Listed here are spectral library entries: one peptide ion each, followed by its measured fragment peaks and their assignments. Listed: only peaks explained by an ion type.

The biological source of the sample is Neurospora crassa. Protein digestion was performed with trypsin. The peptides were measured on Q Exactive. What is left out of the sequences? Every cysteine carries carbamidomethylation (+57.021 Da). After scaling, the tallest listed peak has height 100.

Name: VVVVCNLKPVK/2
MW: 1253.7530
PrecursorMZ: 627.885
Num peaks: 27
129.102 40 y1-H2O
130.087 14 y1-NH3
133.043 6 immonium C(cam)
147.113 24 y1
169.134 8 int. PV-CO
171.149 100 a2
197.129 11 int. PV
199.144 99 b2
228.135 6 int. NL
242.186 6 int. LK
260.108 9 int. VC
275.081 19 int. CN
298.212 28 b3
343.234 28 y3
359.172 4 int. VVC
374.148 14 int. VCN
388.164 23 int. CNL
429.748 9 y7²⁺
471.330 12 y4
473.219 6 int. VVCN
487.234 15 int. VCNL
528.813 5 y9²⁺
698.461 7 y6
841.451 4 y7-NH3
858.483 27 y7
957.555 20 y8
1056.624 18 y9
Posterior probability: 0.99